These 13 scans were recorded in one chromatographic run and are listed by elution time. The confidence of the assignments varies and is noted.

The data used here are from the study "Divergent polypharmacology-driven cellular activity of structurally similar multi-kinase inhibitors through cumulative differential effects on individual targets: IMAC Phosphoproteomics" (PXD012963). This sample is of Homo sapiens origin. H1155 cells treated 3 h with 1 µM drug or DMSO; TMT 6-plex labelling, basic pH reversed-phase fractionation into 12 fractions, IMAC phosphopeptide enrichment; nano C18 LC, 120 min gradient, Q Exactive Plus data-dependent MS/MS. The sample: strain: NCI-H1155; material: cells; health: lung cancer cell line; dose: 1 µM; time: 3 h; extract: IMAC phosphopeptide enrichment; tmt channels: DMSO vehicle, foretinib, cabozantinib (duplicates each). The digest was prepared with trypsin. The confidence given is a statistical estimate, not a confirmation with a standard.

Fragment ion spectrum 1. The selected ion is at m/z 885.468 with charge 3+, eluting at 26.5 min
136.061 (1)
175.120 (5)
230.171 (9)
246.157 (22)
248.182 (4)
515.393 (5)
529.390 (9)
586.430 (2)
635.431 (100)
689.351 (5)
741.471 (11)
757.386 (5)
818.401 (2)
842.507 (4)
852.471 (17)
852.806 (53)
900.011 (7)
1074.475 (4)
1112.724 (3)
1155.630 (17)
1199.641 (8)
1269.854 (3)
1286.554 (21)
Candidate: [+229.1629]-K[+229.1629]K[+229.1629]IPDPDSDDVS[+79.9663]EVDAR with an M+1 precursor
How sure: probable
Species: Homo sapiens
Matched peaks:
y1 175.120
whole tag 230.171
y2 246.157
b3^2+ 529.390
b5^2+ 635.431
b7^2+ 741.471
y7-98 757.386
b9^2+ 842.507
precursor-98^3+ 852.471
precursor-98^3+ isotope 852.806
b10^2+ 900.011
y10-98 1074.475
b15-98^2+ 1155.630
b5 1269.854
y12-98 1286.554

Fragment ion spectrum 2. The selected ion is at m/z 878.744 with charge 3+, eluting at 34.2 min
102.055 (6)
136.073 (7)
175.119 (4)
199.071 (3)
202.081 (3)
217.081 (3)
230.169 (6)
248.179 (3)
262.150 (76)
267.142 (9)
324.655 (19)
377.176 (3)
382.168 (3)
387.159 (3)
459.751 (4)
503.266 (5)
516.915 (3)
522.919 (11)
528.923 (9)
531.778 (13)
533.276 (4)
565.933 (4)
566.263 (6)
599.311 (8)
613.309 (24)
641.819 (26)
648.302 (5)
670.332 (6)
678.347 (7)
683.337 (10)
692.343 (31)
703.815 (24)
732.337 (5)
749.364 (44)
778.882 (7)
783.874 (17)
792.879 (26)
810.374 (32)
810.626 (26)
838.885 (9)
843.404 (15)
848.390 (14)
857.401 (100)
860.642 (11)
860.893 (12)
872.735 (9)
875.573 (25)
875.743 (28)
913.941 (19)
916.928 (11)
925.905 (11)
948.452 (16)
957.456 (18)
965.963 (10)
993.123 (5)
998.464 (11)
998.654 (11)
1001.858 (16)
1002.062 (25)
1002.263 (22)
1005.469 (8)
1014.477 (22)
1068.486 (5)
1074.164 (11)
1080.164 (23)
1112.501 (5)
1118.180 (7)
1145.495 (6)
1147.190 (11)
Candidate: [+229.1629]-K[+229.1629]DELS[+79.9663]DWSLAGEDDRDSR with an M+2 precursor
How sure: probable
Species: Homo sapiens
Matched peaks:
immonium E 102.055
y1 175.119
whole tag 230.169
y2 262.150
y4^2+ 267.142
y5^2+ 324.655
y3 377.176
y6^2+ 382.168
y4 533.276
y5 648.302
y12^2+ 703.815

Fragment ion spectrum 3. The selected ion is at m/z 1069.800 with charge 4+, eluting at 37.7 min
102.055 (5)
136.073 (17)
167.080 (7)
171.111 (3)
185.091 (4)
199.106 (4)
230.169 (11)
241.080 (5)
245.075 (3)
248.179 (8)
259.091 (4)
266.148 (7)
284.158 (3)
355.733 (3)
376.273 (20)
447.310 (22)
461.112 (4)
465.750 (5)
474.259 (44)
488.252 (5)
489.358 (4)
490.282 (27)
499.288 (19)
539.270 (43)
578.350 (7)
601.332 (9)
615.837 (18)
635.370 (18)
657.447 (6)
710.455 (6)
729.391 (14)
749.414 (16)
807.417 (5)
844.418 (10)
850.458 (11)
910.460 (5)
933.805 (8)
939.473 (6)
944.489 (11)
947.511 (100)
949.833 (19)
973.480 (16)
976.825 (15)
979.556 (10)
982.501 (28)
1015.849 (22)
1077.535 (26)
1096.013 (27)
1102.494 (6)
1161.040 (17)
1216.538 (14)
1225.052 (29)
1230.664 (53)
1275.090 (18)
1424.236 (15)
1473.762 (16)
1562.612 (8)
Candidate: [+229.1629]-RRVS[+79.9663]GPDPK[+229.1629]PGSN[+0.9840]C[+57.0215]SPAQSVLSEVPSVPTNGMAK[+229.1629] with an M+1 precursor
How sure: favoured
Could also be: [+229.1629]-RRVS[+79.9663]GPDPK[+229.1629]PGSNC[+57.0215]SPAQSVLSEVPSVPTNGMAK[+229.1629] with an M+2 precursor - outside chance
Either deamidation, or the instrument picked a heavier isotope.
Species: Homo sapiens
Matched peaks (first sequence):
immonium E 102.055
internal-SP-18 167.080
internal-PT-28 171.111
internal-SP 185.091
internal-PT 199.106
whole tag 230.169
internal-VPS-18 266.148
internal-VPS 284.158
b4-98^2+ 355.733
y1 376.273
y2 447.310
y7-17^2+ 465.750
y7^2+ 474.259
b7-98^2+ 490.282
b7^2+ 539.270
y3 578.350
y10^2+ 615.837
y4 635.370
b4-98 710.455
y5 749.414
y6 850.458
b13^2+ 944.489
y7 947.511
b7-98 979.556
b7 1077.535
y10 1230.664

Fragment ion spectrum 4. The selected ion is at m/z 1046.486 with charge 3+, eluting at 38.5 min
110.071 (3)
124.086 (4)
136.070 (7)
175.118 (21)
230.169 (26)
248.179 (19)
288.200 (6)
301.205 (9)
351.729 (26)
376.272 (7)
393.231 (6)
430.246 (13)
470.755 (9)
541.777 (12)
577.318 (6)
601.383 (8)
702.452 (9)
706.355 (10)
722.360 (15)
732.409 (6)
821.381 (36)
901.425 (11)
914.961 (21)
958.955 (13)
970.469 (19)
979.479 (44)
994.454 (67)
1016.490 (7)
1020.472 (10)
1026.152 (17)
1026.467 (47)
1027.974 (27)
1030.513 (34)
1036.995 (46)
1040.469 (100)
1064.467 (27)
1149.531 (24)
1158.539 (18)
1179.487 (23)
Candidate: [+229.1629]-AEFEDQDDEARVQYEGFRPGMYVR with an M+1 precursor
How sure: probable
Species: Homo sapiens
Matched peaks:
y1 175.118
whole tag 230.169
b1 301.205
b2 430.246
y9^2+ 541.777
b3 577.318
b4 706.355
y6 722.360
b5 821.381
y15^2+ 914.961
y16-18^2+ 970.469
y16^2+ 979.479
y17^2+ 1036.995
precursor-17^3+ 1040.469
b7 1064.467
y19-18^2+ 1149.531
y19^2+ 1158.539
b8 1179.487

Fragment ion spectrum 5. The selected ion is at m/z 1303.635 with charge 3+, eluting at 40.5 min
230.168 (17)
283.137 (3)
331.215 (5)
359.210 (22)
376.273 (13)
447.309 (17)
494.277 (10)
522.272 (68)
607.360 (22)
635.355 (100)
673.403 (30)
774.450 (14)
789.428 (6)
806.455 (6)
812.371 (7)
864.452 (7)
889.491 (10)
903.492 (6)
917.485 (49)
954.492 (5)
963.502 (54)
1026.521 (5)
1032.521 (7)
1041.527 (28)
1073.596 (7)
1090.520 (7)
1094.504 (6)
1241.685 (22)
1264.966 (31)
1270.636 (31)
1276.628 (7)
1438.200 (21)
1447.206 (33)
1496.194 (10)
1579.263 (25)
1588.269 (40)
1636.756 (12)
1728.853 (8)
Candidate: [+229.1629]-EYIPGQPPLSQSSDSS[+79.9663]PTRNSEPAGLETPEAK[+229.1629] with an M+1 precursor
How sure: probable
Species: Homo sapiens
Matched peaks:
whole tag 230.168
internal-PGQ 283.137
a1 331.215
b1 359.210
y1 376.273
y2 447.309
a2 494.277
b2 522.272
a3 607.360
b3 635.355
y4 673.403
y5 774.450
b5 789.428
y14^2+ 864.452
a6 889.491
y6 903.492
b6 917.485
y16-18^2+ 954.492
y16^2+ 963.502
y18-98^2+ 1041.527
y8 1073.596
y18^2+ 1090.520
y10 1241.685
precursor-98^3+ 1270.636
y26-98^2+ 1447.206
y26^2+ 1496.194
y29-98^2+ 1588.269
b14 1728.853

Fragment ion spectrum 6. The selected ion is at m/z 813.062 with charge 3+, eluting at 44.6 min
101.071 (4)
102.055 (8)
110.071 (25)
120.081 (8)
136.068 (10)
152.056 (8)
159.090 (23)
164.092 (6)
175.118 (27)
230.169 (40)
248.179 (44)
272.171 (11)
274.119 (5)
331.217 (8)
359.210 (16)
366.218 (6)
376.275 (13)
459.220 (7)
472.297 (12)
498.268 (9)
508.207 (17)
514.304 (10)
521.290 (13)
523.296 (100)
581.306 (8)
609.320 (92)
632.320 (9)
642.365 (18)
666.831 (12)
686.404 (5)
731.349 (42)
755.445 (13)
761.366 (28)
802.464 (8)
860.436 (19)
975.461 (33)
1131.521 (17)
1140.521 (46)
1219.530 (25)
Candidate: [+229.1629]-ELC[+57.0215]EVDEDGDSWLQVTRR with an M+1 precursor
How sure: secure
Species: Homo sapiens
Matched peaks:
immonium Q 101.071
immonium E 102.055
immonium W 159.090
y1 175.118
whole tag 230.169
internal-LC[+57.0215] 274.119
y2 331.217
b1 359.210
b2 472.297
y4-17 514.304
y8^2+ 523.296
y10^2+ 609.320
b3 632.320
y5-17 642.365
y11^2+ 666.831
y12^2+ 731.349
y6-17 755.445
b4 761.366
b5 860.436
b6 975.461
b17^2+ 1131.521
b8 1219.530

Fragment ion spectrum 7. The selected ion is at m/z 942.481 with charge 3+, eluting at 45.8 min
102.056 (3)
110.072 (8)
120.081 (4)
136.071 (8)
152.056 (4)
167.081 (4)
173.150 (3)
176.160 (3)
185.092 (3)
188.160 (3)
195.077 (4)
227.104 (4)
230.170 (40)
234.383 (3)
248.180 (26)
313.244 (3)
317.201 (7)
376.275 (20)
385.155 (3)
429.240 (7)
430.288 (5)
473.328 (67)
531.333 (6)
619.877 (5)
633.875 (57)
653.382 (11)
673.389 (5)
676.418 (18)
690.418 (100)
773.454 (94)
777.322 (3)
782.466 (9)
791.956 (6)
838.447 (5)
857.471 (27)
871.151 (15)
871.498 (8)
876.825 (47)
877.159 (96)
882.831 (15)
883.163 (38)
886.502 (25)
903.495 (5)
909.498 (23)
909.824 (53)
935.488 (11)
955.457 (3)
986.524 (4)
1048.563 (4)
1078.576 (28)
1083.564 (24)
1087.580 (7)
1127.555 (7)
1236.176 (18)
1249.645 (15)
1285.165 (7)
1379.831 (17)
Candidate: [+229.1629]-SLTGSYAK[+229.1629]LPS[+79.9663]PEPSMS[+79.9663]PK[+229.1629] with an M+1 precursor
How sure: secure
Species: Homo sapiens
Matched peaks:
immonium E 102.056
internal-PS-18 167.081
internal-PS 185.092
internal-PE 227.104
whole tag 230.170
b1 317.201
y1 376.275
y6-98^2+ 429.240
b2 430.288
y2 473.328
b3 531.333
b8^2+ 633.875
y4-98 673.389
b9^2+ 690.418
b11-98^2+ 773.454
b6 838.447
y6-98 857.471
b13-98^2+ 886.502
b7 909.498
b13^2+ 935.488
y6 955.457
y7-98 986.524
y8-98 1083.564
b17-98^2+ 1127.555
b9 1379.831

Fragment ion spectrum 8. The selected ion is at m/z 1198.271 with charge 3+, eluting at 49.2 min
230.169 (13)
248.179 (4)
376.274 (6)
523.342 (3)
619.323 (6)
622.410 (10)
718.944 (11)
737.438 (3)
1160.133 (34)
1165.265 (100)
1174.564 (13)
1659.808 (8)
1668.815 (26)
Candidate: [+229.1629]-TGSGSPFAGNS[+79.9663]PAREGEQDAASLK[+229.1629]DVFK[+229.1629] with an M+2 precursor
How sure: probable
Species: Homo sapiens
Matched peaks:
whole tag 230.169
y1 376.274
y2 523.342
b5 619.323
y3 622.410
y9^2+ 718.944
y4 737.438
y17^2+ 1160.133
b11-98 1174.564

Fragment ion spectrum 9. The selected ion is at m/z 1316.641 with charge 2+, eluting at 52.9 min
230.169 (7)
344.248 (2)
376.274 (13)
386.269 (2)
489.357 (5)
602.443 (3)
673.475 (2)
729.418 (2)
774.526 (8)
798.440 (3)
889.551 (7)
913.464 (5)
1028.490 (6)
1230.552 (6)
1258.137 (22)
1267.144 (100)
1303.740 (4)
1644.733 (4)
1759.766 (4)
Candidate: [+229.1629]-RGTGQS[+79.9663]DDSDIWDDTALIK[+229.1629] with an M+1 precursor
How sure: probable
Species: Homo sapiens
Matched peaks:
whole tag 230.169
y1 376.274
b1 386.269
y2 489.357
y3 602.443
y4 673.475
b5 729.418
y5 774.526
b6-98 798.440
y6 889.551
b7-98 913.464
b8-98 1028.490
b10-98 1230.552
precursor-98^2+ 1267.144
y9 1303.740
b13-98 1644.733
b14-98 1759.766

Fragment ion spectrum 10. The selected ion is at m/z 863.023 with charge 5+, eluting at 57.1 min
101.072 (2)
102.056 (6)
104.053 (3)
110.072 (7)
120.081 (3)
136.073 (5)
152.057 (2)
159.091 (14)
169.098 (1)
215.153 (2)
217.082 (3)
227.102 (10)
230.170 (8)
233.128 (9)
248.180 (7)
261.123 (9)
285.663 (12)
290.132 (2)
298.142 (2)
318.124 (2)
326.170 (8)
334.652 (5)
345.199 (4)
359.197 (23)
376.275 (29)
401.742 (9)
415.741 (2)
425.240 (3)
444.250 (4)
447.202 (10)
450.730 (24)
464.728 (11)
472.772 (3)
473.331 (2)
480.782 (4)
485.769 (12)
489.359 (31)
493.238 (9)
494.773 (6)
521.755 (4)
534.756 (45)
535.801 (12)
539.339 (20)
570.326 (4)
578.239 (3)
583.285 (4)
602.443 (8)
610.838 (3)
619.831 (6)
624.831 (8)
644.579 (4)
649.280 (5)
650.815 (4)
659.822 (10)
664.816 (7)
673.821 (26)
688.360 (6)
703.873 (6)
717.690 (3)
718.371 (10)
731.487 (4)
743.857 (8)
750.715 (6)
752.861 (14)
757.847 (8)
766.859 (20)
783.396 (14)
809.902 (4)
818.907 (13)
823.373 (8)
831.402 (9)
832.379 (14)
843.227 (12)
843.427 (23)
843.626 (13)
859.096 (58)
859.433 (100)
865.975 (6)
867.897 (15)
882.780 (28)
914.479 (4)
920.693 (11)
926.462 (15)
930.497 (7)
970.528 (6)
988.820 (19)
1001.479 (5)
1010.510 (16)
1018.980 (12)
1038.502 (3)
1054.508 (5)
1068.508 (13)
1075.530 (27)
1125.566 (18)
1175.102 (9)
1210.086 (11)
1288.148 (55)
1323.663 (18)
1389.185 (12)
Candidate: [+229.1629]-RDS[+79.9663]FIGTPYWMAPEVVMC[+57.0215]ETSK[+229.1629]DRPYDYK[+229.1629] with an M+2 precursor
How sure: secure
Species: Homo sapiens
Matched peaks:
immonium E 102.056
immonium M 104.053
immonium F 120.081
immonium Y 136.073
immonium W 159.091
internal-AP 169.098
internal-PE 227.102
whole tag 230.170
internal-PY-28 233.128
internal-PY 261.123
b3-98^2+ 285.663
internal-WM-28 290.132
internal-APE 298.142
internal-WM 318.124
internal-PEV 326.170
b3^2+ 334.652
b4-98^2+ 359.197
y1 376.275
b5-98^2+ 415.741
internal-PEVV 425.240
b6-98^2+ 444.250
internal-PYW 447.202
b5^2+ 464.728
b6^2+ 493.238
b7-98^2+ 494.773
b7-18^2+ 534.756
y2 539.339
internal-PYWM 578.239
b8-18^2+ 583.285
b9-98^2+ 624.831
internal-PYWMA 649.280
b9-18^2+ 664.816
b9^2+ 673.821
y13^3+ 717.690
y14^3+ 750.715
b10-18^2+ 757.847
b10^2+ 766.859
b11-98^2+ 783.396
b12-98^2+ 818.907
b11-18^2+ 823.373
b11^2+ 832.379
y17^3+ 859.096
y17^3+ isotope 859.433
y10^2+ 865.975
b12^2+ 867.897
y18^3+ 882.780
y5 914.479
y19^3+ 926.462
y11^2+ 930.497
y12^2+ 1010.510
b7-18 1068.508
y14^2+ 1125.566
y15^2+ 1175.102
y17^2+ 1288.148
y18^2+ 1323.663
y19^2+ 1389.185

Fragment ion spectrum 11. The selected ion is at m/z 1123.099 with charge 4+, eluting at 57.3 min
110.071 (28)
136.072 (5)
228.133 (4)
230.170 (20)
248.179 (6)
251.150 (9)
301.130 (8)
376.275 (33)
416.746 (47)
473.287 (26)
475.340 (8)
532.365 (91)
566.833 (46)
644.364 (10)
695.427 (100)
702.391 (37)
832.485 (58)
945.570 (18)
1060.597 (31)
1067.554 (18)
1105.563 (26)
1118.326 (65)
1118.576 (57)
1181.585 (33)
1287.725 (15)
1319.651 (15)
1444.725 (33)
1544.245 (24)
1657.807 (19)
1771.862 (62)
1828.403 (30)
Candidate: [+229.1629]-STLK[+229.1629]EDVGDEGEEEK[+229.1629]EFISYNINIDIHYGVK[+229.1629] with an M+2 precursor
How sure: favoured
Could also be: [+229.1629]-STLK[+229.1629]EDVGDEGEEEK[+229.1629]EFISYN[+0.9840]INIDIHYGVK[+229.1629] with an M+1 precursor - outside chance
Either deamidation, or the instrument picked a heavier isotope.
Species: Homo sapiens
Matched peaks (first sequence):
immonium H 110.071
internal-NI 228.133
whole tag 230.170
internal-IH 251.150
internal-HY 301.130
y1 376.275
y5^2+ 416.746
y6^2+ 473.287
y2 475.340
y3 532.365
b6^2+ 566.833
y9^2+ 644.364
y4 695.427
b9^2+ 702.391
y5 832.485
y6 945.570
y7 1060.597
b22^3+ 1067.554
b23^3+ 1105.563
y9 1287.725

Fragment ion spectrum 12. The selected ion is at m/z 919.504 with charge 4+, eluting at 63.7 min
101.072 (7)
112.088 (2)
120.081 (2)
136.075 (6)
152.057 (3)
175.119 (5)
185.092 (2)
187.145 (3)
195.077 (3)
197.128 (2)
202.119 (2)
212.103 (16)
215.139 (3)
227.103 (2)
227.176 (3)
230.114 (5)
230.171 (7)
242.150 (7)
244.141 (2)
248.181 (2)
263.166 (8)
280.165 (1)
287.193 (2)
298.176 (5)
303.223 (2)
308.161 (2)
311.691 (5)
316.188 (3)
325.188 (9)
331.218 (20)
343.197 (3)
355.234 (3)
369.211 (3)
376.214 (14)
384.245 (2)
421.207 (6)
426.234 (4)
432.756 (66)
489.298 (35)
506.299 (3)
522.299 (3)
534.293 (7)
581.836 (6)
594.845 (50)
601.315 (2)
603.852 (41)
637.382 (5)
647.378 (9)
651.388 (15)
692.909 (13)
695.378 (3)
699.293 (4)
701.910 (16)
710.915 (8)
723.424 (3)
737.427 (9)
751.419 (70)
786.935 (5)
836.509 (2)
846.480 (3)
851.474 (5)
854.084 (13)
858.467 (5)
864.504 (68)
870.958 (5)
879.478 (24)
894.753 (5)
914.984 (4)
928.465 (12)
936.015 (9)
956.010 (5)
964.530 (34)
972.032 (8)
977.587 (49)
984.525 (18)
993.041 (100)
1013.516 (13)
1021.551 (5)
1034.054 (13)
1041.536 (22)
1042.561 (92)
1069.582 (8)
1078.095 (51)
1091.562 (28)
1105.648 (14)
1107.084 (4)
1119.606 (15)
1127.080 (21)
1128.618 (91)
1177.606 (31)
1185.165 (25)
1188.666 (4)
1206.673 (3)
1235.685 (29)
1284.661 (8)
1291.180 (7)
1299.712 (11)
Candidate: [+229.1629]-TPPPELLQTLTAVGGIGQLTAAK[+229.1629]EESGGRS[+79.9663]R with an M+2 precursor
How sure: favoured
Could also be: [+229.1629]-TPPPELLQTLTAVGGIGQLTAAK[+229.1629]EES[+79.9663]GGRSR with an M+2 precursor - outside chance
These differ only in where the modification sits.
Species: Homo sapiens
Matched peaks (first sequence):
immonium Q 101.072
immonium R-17 112.088
y1 175.119
internal-TL-28 187.145
internal-TL-18 197.128
internal-QT-28 202.119
internal-QT-18 212.103
internal-TL 215.139
internal-PE 227.103
internal-LL 227.176
internal-QT 230.114
whole tag 230.171
internal-LQ 242.150
y2-98 244.141
internal-TLT-18 298.176
a1 303.223
internal-TLT 316.188
internal-LQT-18 325.188
b1 331.218
internal-LQT 343.197
internal-LLQ 355.234
internal-PPPE 421.207
internal-PPPEL 534.293
y6-98 601.315
internal-PPPELL 647.378
y6 699.293
a5 723.424
b5 751.419
y13-98^2+ 786.935
a6 836.509
b6 864.504
y15-98^2+ 879.478
y15^2+ 928.465
y16-98^2+ 936.015
y17-98^2+ 964.530
b7 977.587
y18-98^2+ 993.041
y17^2+ 1013.516
y20-98^2+ 1078.095
y19^2+ 1091.562
b8 1105.648
y20^2+ 1127.080
y21-98^2+ 1128.618
y21^2+ 1177.606
y22-98^2+ 1185.165
y23-98^2+ 1235.685
y23^2+ 1284.661
y24-98^2+ 1299.712

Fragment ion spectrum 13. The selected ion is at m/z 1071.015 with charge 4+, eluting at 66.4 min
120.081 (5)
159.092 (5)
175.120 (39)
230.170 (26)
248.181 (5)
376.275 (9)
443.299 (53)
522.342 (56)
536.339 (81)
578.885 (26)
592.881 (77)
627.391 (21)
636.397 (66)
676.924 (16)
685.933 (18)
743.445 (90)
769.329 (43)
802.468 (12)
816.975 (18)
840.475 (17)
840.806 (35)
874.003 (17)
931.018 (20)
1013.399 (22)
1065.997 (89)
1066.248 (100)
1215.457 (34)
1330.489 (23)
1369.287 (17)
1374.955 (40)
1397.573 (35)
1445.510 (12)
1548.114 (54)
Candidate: [+229.1629]-AK[+229.1629]LNWLSVDFNNWK[+229.1629]DWEDDSDEDMSNFDR with an M+2 precursor
How sure: secure
Species: Homo sapiens
Matched peaks:
immonium F 120.081
immonium W 159.092
y1 175.120
whole tag 230.170
b4^2+ 443.299
b5^2+ 536.339
b6^2+ 592.881
b7-18^2+ 627.391
b7^2+ 636.397
b8-18^2+ 676.924
b8^2+ 685.933
b9^2+ 743.445
y6 769.329
b10^2+ 816.975
b15^3+ 840.475
b15^3+ isotope 840.806
b11^2+ 874.003
b12^2+ 931.018
y8 1013.399
precursor-18^4+ 1065.997
precursor-17^4+ 1066.248
y10 1215.457
y11 1330.489
y20^2+ 1397.573
y12 1445.510